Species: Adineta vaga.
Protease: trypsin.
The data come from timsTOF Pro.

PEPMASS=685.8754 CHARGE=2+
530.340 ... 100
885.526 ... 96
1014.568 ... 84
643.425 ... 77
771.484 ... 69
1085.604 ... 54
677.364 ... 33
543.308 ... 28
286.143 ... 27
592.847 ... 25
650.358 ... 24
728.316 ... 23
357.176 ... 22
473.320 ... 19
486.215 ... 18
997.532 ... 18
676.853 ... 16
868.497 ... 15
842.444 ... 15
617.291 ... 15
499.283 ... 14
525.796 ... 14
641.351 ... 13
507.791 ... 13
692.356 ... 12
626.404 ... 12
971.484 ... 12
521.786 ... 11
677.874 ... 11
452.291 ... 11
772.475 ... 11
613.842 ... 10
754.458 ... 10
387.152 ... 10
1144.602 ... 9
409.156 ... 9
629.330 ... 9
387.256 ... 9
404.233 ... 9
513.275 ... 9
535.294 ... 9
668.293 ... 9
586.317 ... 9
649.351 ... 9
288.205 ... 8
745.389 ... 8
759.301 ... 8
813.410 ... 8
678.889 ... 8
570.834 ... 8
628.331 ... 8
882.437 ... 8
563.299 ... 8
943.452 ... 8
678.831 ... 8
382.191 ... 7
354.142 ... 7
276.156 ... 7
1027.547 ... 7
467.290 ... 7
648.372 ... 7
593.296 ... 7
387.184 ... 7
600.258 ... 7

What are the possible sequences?
ADVAENQLGK(cam)LR (prob. 0.90)

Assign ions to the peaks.
286.143 (b3); 288.205 (y2); 357.176 (b4); 473.320 (y3); 486.215 (b5); 499.283 (y8-NH3++); 507.791 (y8++); 530.340 (y4); 543.308 (y9++); 592.847 (y10++); 600.258 (b6); 626.404 (y5-NH3); 641.351 (y11-H2O++); 643.425 (y5); 650.358 (y11++); 677.364 (prec-NH3++); 728.316 (b7); 754.458 (y6-NH3); 771.484 (y6); 868.497 (y7-NH3); 885.526 (y7); 997.532 (y8-NH3); 1014.568 (y8); 1085.604 (y9)

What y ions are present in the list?
y2, y3, y4, y5, y6, y7, y8, y9, y10 and y11.

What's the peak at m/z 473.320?
m/z 473.320 is due to y3, that is, the last 3 residues (KLR), charge 1+.

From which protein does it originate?
Myosin heavy chain (OKA104_LOCUS8547, A0A818QCJ7, Adineta steineri), residues 1945 to 1956; number of other genes with the same peptide: 7.